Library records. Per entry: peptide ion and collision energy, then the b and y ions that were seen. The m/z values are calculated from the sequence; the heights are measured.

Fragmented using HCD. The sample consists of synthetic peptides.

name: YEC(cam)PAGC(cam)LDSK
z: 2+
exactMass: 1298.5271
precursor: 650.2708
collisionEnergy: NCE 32
mz_array: [147.11,234.14,293.11,349.17,424.20,453.14,462.26,504.22,622.29,679.31,750.35,847.40,1007.43,1136.47]
intensity_array: [51,211,447,87,158,194,72,244,71,292,224,1000,312,26]
ann: ["y1","y2","b2","y3","y8^2+","b3","y4","y9^2+","y5","y6","y7","y8","y9","y10"]

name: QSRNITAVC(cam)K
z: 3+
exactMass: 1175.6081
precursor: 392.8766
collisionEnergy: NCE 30
mz_array: [147.11,307.14,406.21,477.25,486.24,524.78,578.30]
intensity_array: [400,1000,284,581,246,138,442]
ann: ["y1","y2","y3","y4","b4","y9^2+","y5"]

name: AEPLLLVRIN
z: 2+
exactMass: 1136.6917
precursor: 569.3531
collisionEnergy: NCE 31
mz_array: [133.06,201.09,246.14,298.14,364.24,402.25,411.22,469.31,501.31,524.31,614.40,637.39,727.48,840.57,892.56,937.62]
intensity_array: [36,152,24,57,6,106,44,512,304,46,603,12,1000,296,25,454]
ann: ["y1","b2","y2","b3","y6^2+","y3","b4","y8^2+","y4","b5","y5","b6","y6","y7","b8","y8"]

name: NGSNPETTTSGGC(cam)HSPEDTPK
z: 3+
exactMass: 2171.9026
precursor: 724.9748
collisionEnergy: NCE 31
mz_array: [147.11,172.07,244.17,259.10,345.21,373.15,455.72,460.24,592.75,636.27,686.34,686.79,737.32,773.37,787.84,852.36,900.89,902.39,910.43,957.91,1001.43,1029.94,1070.46,1127.48,1184.50,1271.53,1372.58,1473.63]
intensity_array: [21,254,164,114,144,81,5,35,46,79,133,132,157,75,252,119,1000,158,36,146,48,19,21,21,49,57,25,9]
ann: ["y1","b2","y2","b3","y3","b4","y8^2+","y4","y11^2+","y12^2+","y6","y13^2+","y14^2+","y7","y15^2+","y16^2+","y17^2+","b9","y8","y18^2+","y19^2+","y20^2+","y9","y10","y11","y12","y13","y14"]

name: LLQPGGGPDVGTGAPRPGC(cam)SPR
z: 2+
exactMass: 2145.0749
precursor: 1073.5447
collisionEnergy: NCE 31
mz_array: [175.12,227.18,272.17,355.23,519.23,606.80,623.35,656.33,673.31,762.37,790.88,819.39,835.43,896.43,926.46,960.46,997.50,1017.00,1220.63,1311.66,1473.78,1791.86]
intensity_array: [49,38,58,45,31,24,25,1000,142,26,44,29,51,302,25,57,26,26,22,157,34,31]
ann: ["y1","b2","y2","b3","y4","y12^2+","b7","y13^2+","y6","y15^2+","y16^2+","y17^2+","b9","y19^2+","y8","y20^2+","y9","y21^2+","b14","y13","b16","y19"]

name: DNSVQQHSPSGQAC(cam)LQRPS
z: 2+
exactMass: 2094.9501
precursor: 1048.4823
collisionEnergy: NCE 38
mz_array: [203.10,230.08,317.11,359.20,416.18,487.26,544.24,600.35,600.79,672.29,712.84,760.38,809.35,831.41,896.39,947.43,959.47,1016.49,1103.53,1200.58,1287.61,1424.67]
intensity_array: [74,408,420,101,153,103,69,66,32,94,39,114,146,130,117,31,54,153,91,1000,527,145]
ann: ["y2","b2","b3","y3","b4","y4","b5","y5","y11^2+","b6","y13^2+","y6","b7","y7","b8","b17^2+","y8","y9","y10","y11","y12","y13"]